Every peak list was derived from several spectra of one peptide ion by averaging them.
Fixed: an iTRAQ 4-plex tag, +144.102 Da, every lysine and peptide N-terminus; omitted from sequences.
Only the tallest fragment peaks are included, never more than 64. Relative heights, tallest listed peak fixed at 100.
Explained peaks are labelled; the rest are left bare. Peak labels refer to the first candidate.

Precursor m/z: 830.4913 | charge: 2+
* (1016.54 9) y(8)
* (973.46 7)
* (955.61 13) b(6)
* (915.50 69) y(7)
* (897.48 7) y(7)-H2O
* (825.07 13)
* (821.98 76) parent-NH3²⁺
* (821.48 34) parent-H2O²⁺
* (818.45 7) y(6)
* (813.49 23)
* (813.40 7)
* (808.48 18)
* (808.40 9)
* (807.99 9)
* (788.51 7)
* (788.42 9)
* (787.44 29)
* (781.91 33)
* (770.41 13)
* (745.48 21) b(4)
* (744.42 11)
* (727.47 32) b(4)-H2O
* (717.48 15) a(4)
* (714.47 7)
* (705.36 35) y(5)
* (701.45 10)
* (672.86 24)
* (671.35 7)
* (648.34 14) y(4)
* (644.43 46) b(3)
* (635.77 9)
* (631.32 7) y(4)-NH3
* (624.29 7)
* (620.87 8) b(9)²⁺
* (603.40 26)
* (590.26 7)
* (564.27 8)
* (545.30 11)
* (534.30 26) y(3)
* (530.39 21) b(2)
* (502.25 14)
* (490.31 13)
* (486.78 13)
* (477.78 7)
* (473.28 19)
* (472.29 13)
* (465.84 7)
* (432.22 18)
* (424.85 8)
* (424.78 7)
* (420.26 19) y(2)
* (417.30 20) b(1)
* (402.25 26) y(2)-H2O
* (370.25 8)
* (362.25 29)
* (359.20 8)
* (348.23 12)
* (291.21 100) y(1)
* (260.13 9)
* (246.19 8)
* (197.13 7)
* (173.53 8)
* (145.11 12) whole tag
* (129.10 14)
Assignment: KLNTPLGNNEK
Match confidence: confident, 99%
Chemical formula: C64[13C]9H126N19[15N]3O21
Residues the ladder does not order: none

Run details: Source organism: Plasmodium falciparum. The fragments were produced by HCD.